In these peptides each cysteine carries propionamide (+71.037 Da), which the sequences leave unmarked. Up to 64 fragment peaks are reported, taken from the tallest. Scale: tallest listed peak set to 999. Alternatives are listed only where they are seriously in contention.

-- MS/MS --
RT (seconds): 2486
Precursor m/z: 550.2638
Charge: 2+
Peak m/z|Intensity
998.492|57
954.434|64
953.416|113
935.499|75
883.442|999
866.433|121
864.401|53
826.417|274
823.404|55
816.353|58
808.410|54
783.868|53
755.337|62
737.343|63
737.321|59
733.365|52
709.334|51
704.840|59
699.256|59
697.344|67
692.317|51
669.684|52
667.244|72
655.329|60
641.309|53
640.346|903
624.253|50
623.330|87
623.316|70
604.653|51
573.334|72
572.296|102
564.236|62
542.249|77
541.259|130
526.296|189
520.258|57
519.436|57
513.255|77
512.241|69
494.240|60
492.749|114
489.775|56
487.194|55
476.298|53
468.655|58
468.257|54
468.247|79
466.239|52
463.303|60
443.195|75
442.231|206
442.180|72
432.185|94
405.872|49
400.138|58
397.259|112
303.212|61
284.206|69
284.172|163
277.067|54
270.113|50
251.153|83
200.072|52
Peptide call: DTGWNELHK [0.99]
Formula: C48H70N14O16; Calculated mass: 1098.5094 Da; Error: +3.3 ppm; Species: Homo sapiens; Precursor neutral mass: 1098.513 Da; Termini: one end was not made by the enzyme
Peak assignments:
883.442  y7
640.346  y5
826.417  y6
442.231  y7 2+
526.296  y4
284.172  y2
541.259  parent-H2O 2+
492.749  y8 2+
953.416  b8
397.259  y3
442.180  b4-H2O
623.316  y5-NH3
494.240  int NELH
816.353  b7
487.194  int GWNE
808.410  y6-H2O

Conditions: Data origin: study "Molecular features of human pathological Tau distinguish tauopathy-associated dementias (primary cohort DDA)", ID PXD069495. Organism of origin: Homo sapiens. Experimental condition: material: cerebral cortex; clinical group: Alzheimer disease; extract: sarkosyl-insoluble fraction. Protease used: trypsin. What were the spectra measured on? timsTOF Pro.